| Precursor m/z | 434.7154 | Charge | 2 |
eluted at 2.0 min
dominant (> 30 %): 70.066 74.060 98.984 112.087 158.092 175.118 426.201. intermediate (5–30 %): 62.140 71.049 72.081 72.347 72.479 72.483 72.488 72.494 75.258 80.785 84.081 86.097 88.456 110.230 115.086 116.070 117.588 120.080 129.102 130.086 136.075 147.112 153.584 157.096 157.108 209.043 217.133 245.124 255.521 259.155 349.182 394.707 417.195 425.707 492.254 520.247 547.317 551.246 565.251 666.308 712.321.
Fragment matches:
mz,ion
175.118,y1
349.182,y3
565.251,y5
712.321,y6
520.247,b4
157.108,y1-H2O
158.092,y1-NH3
245.124,y2-NH3
492.254,a4
425.707,precursor-H2O 2+
426.201,precursor-NH3 2+
112.087,immonium R-NH3
120.080,immonium F
Interpretation: RFSESSR, probability 95%
Formula: C35H57N13O13
Monoisotopic mass: 867.4199 Da
Precursor error: -4.2 ppm
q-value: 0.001
Order not shown by the fragments: S3-E4

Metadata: Sample source (organism): Nitrospira moscoviensis. Sample conditions: run type: fraction series; strain: M-1; genome: NZ_CP011801.1; material: cells; medium: NOB mineral salts medium with nitrite; setting: membrane bioreactor, steady state; extract: soluble protein fraction, high pH reversed-phase fractionated; fraction: high pH fraction 1. The digesting enzyme was trypsin. The mass spectrometer used for acquisition was Q Exactive.